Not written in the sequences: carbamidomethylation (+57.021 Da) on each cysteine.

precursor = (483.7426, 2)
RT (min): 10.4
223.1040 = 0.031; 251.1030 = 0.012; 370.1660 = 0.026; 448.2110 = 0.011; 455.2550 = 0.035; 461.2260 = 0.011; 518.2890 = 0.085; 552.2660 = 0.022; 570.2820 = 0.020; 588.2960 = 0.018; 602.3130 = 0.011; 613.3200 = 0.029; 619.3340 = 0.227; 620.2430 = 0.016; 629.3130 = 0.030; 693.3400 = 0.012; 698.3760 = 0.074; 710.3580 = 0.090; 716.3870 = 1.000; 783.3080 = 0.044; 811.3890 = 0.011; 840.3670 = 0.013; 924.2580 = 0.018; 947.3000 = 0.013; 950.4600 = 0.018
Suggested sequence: SYPTGNISK (probable)
Formula: C42H67N11O15; Calculated monoisotopic mass: 965.4818 Da; Error: -11.5 ppm; Bonds covered: 3 of 8; Protein match: NADH-cytochrome b5 reductase (PDIGIT_LOCUS14039, A0A9W4US58); Precursor neutral mass: 965.471 Da; Order not shown by the fragments: S1-Y2, G5-K9
Interpreted peaks:
223.1040 = 0.031 = a2; 251.1030 = 0.012 = b2; 370.1660 = 0.026 = unassigned; 448.2110 = 0.011 = unassigned; 455.2550 = 0.035 = unassigned; 461.2260 = 0.011 = unassigned; 518.2890 = 0.085 = y5; 552.2660 = 0.022 = unassigned; 570.2820 = 0.020 = unassigned; 588.2960 = 0.018 = unassigned; 602.3130 = 0.011 = y6-NH3; 613.3200 = 0.029 = unassigned; 619.3340 = 0.227 = y6; 620.2430 = 0.016 = unassigned; 629.3130 = 0.030 = unassigned; 693.3400 = 0.012 = unassigned; 698.3760 = 0.074 = y7-H2O; 710.3580 = 0.090 = unassigned; 716.3870 = 1.000 = y7; 783.3080 = 0.044 = unassigned; 811.3890 = 0.011 = unassigned; 840.3670 = 0.013 = unassigned; 924.2580 = 0.018 = unassigned; 947.3000 = 0.013 = unassigned; 950.4600 = 0.018 = unassigned

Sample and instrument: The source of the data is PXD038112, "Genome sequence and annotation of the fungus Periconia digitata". The sample was sourced from Periconia digitata. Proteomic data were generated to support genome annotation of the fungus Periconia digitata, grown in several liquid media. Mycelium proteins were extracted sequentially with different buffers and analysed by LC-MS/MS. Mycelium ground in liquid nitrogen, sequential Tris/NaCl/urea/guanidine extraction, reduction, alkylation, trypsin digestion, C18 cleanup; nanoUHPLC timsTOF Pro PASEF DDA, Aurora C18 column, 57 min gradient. Sample details: strain: Y3 (CNCM I-4278); material: mycelium. Digestion protease: trypsin. Instrument for these spectra: timsTOF Pro.